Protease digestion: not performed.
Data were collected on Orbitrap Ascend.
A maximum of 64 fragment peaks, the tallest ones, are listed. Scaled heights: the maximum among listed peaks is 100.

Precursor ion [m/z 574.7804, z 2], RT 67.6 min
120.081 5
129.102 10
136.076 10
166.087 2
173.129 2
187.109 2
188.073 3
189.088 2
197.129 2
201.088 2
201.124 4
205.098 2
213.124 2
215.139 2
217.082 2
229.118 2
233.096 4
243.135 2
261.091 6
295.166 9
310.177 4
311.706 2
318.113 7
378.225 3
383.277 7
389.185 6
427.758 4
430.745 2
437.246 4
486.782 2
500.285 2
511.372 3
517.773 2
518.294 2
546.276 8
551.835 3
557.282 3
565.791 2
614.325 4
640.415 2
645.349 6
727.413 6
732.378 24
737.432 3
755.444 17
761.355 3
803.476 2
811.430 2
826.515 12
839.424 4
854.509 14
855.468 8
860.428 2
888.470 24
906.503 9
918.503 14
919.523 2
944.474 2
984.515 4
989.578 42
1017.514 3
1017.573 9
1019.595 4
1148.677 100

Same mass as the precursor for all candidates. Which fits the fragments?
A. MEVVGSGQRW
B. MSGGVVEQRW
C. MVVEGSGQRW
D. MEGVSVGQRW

Final answer: D, MEGVSVGQRW. The number of matched b and y ions is 6 for A, 3 for B, 4 for C and 8 for D.

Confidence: 99%
Fragment annotation:
m/z 888.47: y8
m/z 732.38: y6
m/z 546.28: y4
m/z 318.11: b3
m/z 261.09: b2
m/z 645.35: y5
m/z 233.10: a2
m/z 1017.51: y9
m/z 205.10: y1
Probable second peptide in the scan: RLIKEDVYL/2 at m/z 574.84, with y2 295.17, b3 383.28, b4 511.37, b5 640.42, b6 755.44, b7 854.51, b8 1017.57